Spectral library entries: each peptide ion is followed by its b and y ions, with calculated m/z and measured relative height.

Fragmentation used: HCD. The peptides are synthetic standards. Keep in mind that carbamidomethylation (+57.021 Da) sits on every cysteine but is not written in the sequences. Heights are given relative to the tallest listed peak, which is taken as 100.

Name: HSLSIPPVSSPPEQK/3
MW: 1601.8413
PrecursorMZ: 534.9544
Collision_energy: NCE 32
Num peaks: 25
147.1128 9 y1
225.0982 12 b2
275.1714 6 y2
299.6634 15 y5^2+
318.1792 57 b6^2+
338.1823 11 b3
343.1794 2 y6^2+
366.7056 16 b7^2+
404.2140 2 y3
416.2398 2 b8^2+
425.2143 16 b4
484.7560 9 y9^2+
501.2667 14 y4
503.2718 2 b10^2+
533.2824 50 y10^2+
538.2984 100 b5
598.3195 73 y5
600.3246 2 b12^2+
635.3511 9 b6
685.3515 16 y6
772.3835 47 y7
831.4723 3 b8
871.4520 12 y8
968.5048 25 y9
1065.5575 1 y10

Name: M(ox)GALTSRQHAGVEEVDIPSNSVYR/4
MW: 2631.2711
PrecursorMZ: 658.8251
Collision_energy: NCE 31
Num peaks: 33
175.1190 5 y1
205.0641 4 b2
276.1013 5 b3
338.1823 3 y2
389.1853 2 b4
411.7089 56 y7^2+
437.2507 2 y3
468.2509 2 y8^2+
495.2368 4 b14^3+
499.7455 3 b9^2+
524.2827 6 y4
528.2596 2 b15^3+
535.2640 3 b10^2+
563.7747 6 b11^2+
566.6019 4 b16^3+
604.2966 2 b17^3+
613.3090 8 b12^2+
638.3256 14 y5
677.8303 12 b13^2+
725.3577 27 y6
733.3661 2 b7
742.3516 28 b14^2+
786.3997 1 y21^3+
791.8857 9 b15^2+
817.9047 24 y15^2+
822.4105 85 y7
849.3992 100 b16^2+
861.4247 2 b8
905.9412 7 b17^2+
935.4945 2 y8
998.4836 4 b9
1050.5215 3 y9
1069.5208 3 b10

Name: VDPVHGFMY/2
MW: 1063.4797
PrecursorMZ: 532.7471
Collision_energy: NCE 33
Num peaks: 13
182.0812 100 y1
215.1026 59 b2
312.1554 5 b3
313.1216 20 y2
376.6899 4 b7^2+
425.6995 19 y7^2+
548.2827 7 b5
605.3042 13 b6
654.2704 52 y5
752.3726 36 b7
850.3916 73 y7
883.4131 13 b8
965.4186 19 y8

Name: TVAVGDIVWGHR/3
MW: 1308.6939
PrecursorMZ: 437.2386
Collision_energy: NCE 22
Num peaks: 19
175.1190 2 y1
201.1234 20 b2
272.1605 4 b3
278.1429 2 y4^2+
312.1779 1 y2
369.1993 8 y3
384.2192 2 y6^2+
428.2504 2 b5
441.7327 1 y7^2+
470.2434 17 y8^2+
519.7776 12 y9^2+
543.2773 2 b6
555.2961 100 y10^2+
604.8304 3 y11^2+
654.3470 10 y5
656.3614 3 b7
767.4311 3 y6
882.4581 1 y7
939.4796 13 y8

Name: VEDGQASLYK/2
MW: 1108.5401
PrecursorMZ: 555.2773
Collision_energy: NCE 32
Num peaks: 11
147.1128 12 y1
229.1183 66 b2
310.1761 24 y2
344.1452 9 b3
423.2602 13 y3
510.2922 22 y4
581.3293 25 y5
709.3879 4 y6
766.4094 29 y7
881.4363 100 y8
1010.4789 35 y9